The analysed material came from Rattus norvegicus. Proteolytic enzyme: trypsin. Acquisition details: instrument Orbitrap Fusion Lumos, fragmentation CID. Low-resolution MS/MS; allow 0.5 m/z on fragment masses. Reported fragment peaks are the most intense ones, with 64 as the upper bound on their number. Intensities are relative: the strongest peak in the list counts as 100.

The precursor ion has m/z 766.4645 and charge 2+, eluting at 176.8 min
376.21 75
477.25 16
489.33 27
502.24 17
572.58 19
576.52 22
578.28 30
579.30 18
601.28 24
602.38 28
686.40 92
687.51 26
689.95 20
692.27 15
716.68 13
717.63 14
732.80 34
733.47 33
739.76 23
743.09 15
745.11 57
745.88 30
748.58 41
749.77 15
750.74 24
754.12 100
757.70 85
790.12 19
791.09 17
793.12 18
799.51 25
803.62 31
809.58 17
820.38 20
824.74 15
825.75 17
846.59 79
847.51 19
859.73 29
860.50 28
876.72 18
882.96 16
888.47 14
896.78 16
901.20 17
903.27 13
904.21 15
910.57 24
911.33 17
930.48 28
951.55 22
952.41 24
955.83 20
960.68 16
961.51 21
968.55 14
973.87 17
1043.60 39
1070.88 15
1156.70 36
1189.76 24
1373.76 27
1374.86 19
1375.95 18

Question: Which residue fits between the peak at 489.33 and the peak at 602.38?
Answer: Gap 113.05: leucine or isoleucine (L/I), residue mass 113.08.

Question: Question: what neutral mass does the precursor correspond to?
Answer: Neutral mass: 1530.914 Da; formula: (m/z − 1.00728) × 2.

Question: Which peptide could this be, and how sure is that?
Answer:
1. [TMT6plex]-LNNDIMLIK[TMT6plex] 0.99

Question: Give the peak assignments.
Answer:
| m/z | ion |
|---|---|
| 376.21 | y1 |
| 489.33 | y2 |
| 602.38 | y3 |
| 686.40 | b4 |
| 687.51 | b4 M+1 |
| 733.47 | y4 |
| 757.70 | p-H2O(2+) |
| 799.51 | b5 |
| 846.59 | y5 |
| 847.51 | y5 M+1 |
| 930.48 | b6 |
| 961.51 | y6 |
| 1043.60 | b7 |
| 1156.70 | b8 |
| 1189.76 | y8 |

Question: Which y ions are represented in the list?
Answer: y1, y2, y3, y4, y5, y6 and y8.